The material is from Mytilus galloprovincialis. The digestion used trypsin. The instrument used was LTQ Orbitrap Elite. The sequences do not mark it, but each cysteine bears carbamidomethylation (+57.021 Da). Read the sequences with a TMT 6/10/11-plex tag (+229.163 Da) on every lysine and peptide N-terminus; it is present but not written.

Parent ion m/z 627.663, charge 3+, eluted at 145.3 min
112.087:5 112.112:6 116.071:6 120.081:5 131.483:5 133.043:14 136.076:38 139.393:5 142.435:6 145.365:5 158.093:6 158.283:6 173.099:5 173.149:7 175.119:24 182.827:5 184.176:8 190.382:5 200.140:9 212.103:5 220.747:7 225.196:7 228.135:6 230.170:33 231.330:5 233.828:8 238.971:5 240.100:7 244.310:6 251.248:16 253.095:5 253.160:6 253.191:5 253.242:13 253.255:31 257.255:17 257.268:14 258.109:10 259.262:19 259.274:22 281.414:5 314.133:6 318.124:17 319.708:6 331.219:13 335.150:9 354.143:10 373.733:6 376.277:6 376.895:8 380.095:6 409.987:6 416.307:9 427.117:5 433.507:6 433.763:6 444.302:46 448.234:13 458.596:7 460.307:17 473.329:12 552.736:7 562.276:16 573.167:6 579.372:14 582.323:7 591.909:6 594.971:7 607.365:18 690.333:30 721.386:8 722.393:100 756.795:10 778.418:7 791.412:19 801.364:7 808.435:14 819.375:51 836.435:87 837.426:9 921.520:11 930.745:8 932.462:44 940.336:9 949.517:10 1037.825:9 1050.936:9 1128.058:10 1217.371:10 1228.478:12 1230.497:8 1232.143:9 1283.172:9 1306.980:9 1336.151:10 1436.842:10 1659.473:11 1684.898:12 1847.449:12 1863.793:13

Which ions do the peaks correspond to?
- R-NH3 immonium, 112.087
- C(cam) immonium, 133.043
- Y immonium, 136.076
- y1-NH3, 158.093
- y1, 175.119
- internal-NL-CO, 200.140
- internal-NL, 228.135
- intact tag, 230.170
- internal-EQ-H2O, 240.100
- internal-EQ, 258.109
- y2-NH3, 318.124
- b1, 331.219
- y2, 335.150
- a2, 416.307
- b2, 444.302
- y3, 448.234
- y4, 562.276
- a3, 579.372
- b3, 607.365
- y5, 690.333
- b4, 722.393
- y6-H2O, 801.364
- a5, 808.435
- y6, 819.375
- b5, 836.435
- a6, 921.520
- y7, 932.462
- b6, 949.517

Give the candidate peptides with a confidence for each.
TLYDNLLEQNLCR
Assignment confidence: secure

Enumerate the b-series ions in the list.
b1, b2, b3, b4, b5 and b6.

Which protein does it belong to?
26S proteasome regulatory subunit N6 (MGAL_10B067305, A0A8B6CCJ8), residues 321 to 333.

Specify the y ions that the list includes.
y1, y2, y3, y4, y5, y6 and y7.

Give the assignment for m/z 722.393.
m/z 722.393 is labelled b4, which refers to the first 4 residues (TLYD), charge 1+.